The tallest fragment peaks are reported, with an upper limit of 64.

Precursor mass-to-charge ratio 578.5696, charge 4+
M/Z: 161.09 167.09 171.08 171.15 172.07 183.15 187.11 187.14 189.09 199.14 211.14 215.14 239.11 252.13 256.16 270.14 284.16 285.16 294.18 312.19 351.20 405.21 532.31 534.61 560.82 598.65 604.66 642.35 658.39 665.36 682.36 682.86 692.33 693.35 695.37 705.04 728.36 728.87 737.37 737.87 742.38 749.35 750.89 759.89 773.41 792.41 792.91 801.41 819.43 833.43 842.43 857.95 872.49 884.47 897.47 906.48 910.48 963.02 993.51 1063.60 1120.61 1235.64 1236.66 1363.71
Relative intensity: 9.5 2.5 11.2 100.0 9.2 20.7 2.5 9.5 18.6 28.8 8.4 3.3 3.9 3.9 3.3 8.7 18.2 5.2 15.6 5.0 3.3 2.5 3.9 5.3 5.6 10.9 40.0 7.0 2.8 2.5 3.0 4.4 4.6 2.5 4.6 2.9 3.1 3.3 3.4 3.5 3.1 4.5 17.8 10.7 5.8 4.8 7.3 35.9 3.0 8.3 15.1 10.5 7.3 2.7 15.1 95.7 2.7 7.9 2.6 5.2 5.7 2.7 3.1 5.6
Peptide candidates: {"VVSTLPITHQDWLRGK[+57.0215]EFK": 0.50, "VVSTLPITHQDWLRGKE[+57.0215]FK": 0.15, "VVSTLPITHQD[+57.0215]WLRGKEFK": 0.05}
Observed mass: 2310.249 Da
Explained peaks (top candidate):
a2 171.15
y14^2 906.48
y14^3 604.66
y12^2 801.41
b2 199.14
internal-LP-CO 183.15
internal-ST 189.09
y11^2 750.89
y2 294.18
y14-H2O^2 897.47
internal-ST-H2O 171.08
y13^2 857.95
internal-TL-CO 187.14
internal-ST-CO 161.09
internal-LP 211.14
y15^2 963.02
y12-NH3^2 792.91
y15^3 642.35
y8^2 560.82
y10 1363.71
y12^3 534.61
y7^3 312.19
y12-H2O^2 792.41
internal-PITHQD 692.33
y10^2 M+1 682.86
internal-TH 239.11
internal-TL 215.14
y11-NH3^2 742.38
y10^2 682.36
y17^3 705.04
y5 665.36
y3-H2O 405.21
internal-VS 187.11

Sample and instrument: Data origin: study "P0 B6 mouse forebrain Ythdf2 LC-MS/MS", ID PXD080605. The origin of the sample is Mus musculus. The study identifies proteins that interact with the m6A reader Ythdf2 in newborn (P0) mouse forebrain, and asks how m6A loss changes these interactions. Forebrain lysates from Mettl14 Nestin-Cre conditional knockout and wild-type mice were immunoprecipitated with an anti-Ythdf2 antibody or with control IgG, and the bound proteins were analysed by LC-MS/MS. Forebrain lysate co-immunoprecipitated with Ythdf2 antibody or IgG on Protein A/G Dynabeads; SDS-PAGE, in-gel reduction, alkylation and trypsin/Lys-C digestion; C18 cleanup; nanoLC (PepMap C18, 50 cm) on a Q Exactive Plus. The proteins were cleaved with trypsin. The instrument was Q Exactive Plus, and the fragmentation method was HCD.